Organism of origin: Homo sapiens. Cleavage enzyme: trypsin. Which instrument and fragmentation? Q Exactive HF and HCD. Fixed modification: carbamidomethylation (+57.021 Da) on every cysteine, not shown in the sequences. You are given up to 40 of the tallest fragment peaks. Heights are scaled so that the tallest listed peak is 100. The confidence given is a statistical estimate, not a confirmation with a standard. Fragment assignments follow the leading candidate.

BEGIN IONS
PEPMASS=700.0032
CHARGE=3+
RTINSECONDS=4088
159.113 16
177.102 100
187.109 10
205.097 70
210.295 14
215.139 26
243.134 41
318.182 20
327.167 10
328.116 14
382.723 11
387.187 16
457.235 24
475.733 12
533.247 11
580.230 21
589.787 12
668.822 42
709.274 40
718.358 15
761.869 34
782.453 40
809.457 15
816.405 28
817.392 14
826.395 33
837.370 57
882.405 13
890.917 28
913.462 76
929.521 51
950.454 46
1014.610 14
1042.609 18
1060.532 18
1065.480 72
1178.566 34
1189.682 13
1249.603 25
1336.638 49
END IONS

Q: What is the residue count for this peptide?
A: Residues: 18.

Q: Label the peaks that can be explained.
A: 177.102 = a2; 1065.480 = y8; 205.097 = b2; 837.370 = y6; 1336.638 = y11; 950.454 = y7; 668.822 = y11++; 243.134 = int LE; 709.274 = y5; 761.869 = y13++; 1178.566 = y9; 826.395 = y14++; 890.917 = y15++; 215.139 = int LE-CO; 1249.603 = y10; 580.230 = y4; 318.182 = b3; 387.187 = int SALD; 159.113 = int SV-CO; 718.358 = y12++; 817.392 = y14-H2O++; 882.405 = y15-NH3++; 475.733 = y7++; 589.787 = y9++; 533.247 = y8++; 187.109 = int SV

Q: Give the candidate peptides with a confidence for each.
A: GFLEESVSALDIKENCMR (0.99)